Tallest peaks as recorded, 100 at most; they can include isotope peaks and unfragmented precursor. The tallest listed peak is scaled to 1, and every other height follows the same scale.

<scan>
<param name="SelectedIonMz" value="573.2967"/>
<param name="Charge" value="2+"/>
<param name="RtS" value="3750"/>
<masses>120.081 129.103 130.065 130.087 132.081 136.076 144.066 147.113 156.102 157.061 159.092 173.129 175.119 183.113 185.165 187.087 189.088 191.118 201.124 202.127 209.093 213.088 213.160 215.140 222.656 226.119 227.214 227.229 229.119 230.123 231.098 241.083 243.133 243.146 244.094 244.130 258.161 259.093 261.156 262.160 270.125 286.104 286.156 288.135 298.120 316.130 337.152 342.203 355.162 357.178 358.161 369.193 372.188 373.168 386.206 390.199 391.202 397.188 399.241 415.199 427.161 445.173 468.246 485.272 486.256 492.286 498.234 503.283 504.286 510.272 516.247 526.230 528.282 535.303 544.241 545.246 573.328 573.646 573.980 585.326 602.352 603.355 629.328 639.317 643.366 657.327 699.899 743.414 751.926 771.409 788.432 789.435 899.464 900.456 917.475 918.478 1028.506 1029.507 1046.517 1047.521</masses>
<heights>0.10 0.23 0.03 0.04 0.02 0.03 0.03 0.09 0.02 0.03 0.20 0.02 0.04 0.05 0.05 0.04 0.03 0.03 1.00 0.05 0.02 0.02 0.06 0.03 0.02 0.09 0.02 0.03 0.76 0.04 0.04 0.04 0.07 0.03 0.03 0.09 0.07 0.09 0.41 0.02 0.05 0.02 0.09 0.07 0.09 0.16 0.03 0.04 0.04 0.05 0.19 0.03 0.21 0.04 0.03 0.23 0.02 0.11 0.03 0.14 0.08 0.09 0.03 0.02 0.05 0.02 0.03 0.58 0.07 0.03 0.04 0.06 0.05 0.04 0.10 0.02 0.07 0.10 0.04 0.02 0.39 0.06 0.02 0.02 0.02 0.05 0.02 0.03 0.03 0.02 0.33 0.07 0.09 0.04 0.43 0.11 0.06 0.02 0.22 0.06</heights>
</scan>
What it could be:
- VEEWVLENK (firm)
Mods: none; Molecular formula: C52H80N12O17; Error: +2.1 ppm; Backbone bonds with an ion: 8 of 8; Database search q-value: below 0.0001; Organism: Danio rerio
Explained peaks:
mz,ion
201.124,a2+
229.119,b2+
503.283,y4+
917.475,y7+
261.156,y2+
602.352,y5+
788.432,y6+
390.199,y3+
129.103,y1-H2O+
1046.517,y8+
372.188,y3-H2O+
159.092,immonium W
358.161,b3+
316.130,internal EW
415.199,internal EWV
397.188,internal EWV-H2O
918.478,y7+ M+1
544.241,b4+
259.093,internal EE
445.173,internal EEW
147.113,y1+
244.130,y2-NH3+
899.464,y7-H2O+
286.156,internal WV
298.120,internal EW-H2O
427.161,internal EEW-H2O
243.133,internal LE
789.435,y6+ M+1
288.135,internal EW-CO
258.161,internal WV-CO
504.286,y4+ M+1
213.160,internal VL
1047.521,y8+ M+1
603.355,y5+ M+1
526.230,b4-H2O+
1028.506,y8-H2O+
528.282,internal EWVL
357.178,internal LEN
185.165,internal VL-CO
486.256,y4-NH3+
202.127,a2+ M+1
130.087,y1-NH3+
342.203,internal VLE
900.456,y7-NH3+
516.247,a4+
231.098,internal EE-CO
230.123,b2+ M+1
241.083,internal EE-H2O
373.168,y3-NH3+
399.241,internal WVL
215.140,internal LE-CO
243.146,y2-H2O+
244.094,internal EN
386.206,y6-NH3++
771.409,y6-NH3+
1029.507,y8-H2O+ M+1
585.326,y5-NH3+
262.160,y2+ M+1
391.202,y3+ M+1
545.246,b4+ M+1
485.272,y4-H2O+

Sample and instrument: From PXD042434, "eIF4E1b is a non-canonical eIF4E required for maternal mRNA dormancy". Sample species: Danio rerio. Cleaved with trypsin. Fragmented by HCD.